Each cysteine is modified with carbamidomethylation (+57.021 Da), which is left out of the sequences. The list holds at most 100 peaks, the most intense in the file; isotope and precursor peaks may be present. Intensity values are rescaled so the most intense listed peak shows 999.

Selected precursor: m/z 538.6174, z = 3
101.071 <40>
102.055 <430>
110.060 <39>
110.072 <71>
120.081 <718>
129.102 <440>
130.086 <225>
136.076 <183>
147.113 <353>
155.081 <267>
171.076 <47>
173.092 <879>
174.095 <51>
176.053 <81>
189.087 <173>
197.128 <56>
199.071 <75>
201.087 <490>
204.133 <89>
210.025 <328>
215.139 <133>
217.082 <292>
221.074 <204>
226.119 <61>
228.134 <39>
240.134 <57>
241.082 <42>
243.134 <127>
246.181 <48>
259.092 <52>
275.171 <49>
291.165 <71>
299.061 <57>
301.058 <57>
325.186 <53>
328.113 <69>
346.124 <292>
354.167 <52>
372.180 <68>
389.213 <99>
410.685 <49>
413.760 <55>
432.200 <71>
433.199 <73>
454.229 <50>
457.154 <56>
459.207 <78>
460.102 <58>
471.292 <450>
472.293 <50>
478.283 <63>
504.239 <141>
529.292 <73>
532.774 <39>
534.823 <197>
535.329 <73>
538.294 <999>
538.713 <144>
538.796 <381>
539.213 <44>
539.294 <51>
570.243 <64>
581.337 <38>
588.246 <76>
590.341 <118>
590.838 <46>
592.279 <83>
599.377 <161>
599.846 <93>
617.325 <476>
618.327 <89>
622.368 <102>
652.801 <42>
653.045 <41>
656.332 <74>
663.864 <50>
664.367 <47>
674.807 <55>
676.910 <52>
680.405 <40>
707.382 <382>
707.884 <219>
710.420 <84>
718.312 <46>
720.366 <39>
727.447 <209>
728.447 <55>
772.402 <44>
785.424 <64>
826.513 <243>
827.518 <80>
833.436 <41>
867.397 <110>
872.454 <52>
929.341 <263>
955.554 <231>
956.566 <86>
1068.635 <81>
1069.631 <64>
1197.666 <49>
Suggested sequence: AESEELEVQKPQVK - 0.99
Modified residues: none
Chemical formula: C69H116N18O26
Calculated monoisotopic mass: 1612.8308 Da
Intensity explained: 44%
Cleavages seen: 9 of 13
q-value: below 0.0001
From protein: SRC kinase signaling inhibitor 1 (SRCIN1, Q9C0H9)
Protein positions: 1041-1054
Residues whose order the peaks leave open: A1-E2, Q9-K10, P11-Q12
Peaks accounted for:
m/z 147.113: y1
m/z 246.181: y2
m/z 471.292: y4
m/z 727.447: y6
m/z 826.513: y7
m/z 413.760: y7²⁺
m/z 955.554: y8
m/z 478.283: y8²⁺
m/z 1068.635: y9
m/z 534.823: y9²⁺
m/z 663.864: y11²⁺
m/z 707.382: y12²⁺
m/z 201.087: b2
m/z 129.102: y1-H2O
m/z 130.086: y1-NH3
m/z 710.420: y6-NH3
m/z 590.341: y10-H2O²⁺
m/z 173.092: a2
m/z 325.186: internal PQV
m/z 328.113: internal ESE-H2O
m/z 346.124: internal ESE
m/z 459.207: internal SEEL
m/z 101.071: imm. Q
m/z 102.055: imm. E
m/z 174.095: a2 13C
m/z 472.293: y4 13C
m/z 535.329: y9²⁺ 13C
m/z 590.838: y10-H2O²⁺ 13C
m/z 664.367: y11²⁺ 13C
m/z 707.884: y12²⁺ 13C
m/z 728.447: y6 13C
m/z 827.518: y7 13C
m/z 956.566: y8 13C
m/z 1069.631: y9 13C

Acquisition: The sample originates from Homo sapiens. Sarkosyl-insoluble pellets dissolved in hexafluoroisopropanol, dried, reduced/alkylated in urea, digested with Lys-C then trypsin, desalted on C18/Poros R3 stage tips; label-free LC-MS/MS on Q Exactive Plus Orbitrap. Sample details: material: brain; extract: sarkosyl-insoluble fraction; clinical group: Parkinson's disease; method: label-free LC-MS/MS, Q Exactive Plus. Enzymatic digestion was performed using trypsin. Precursors were fragmented using HCD.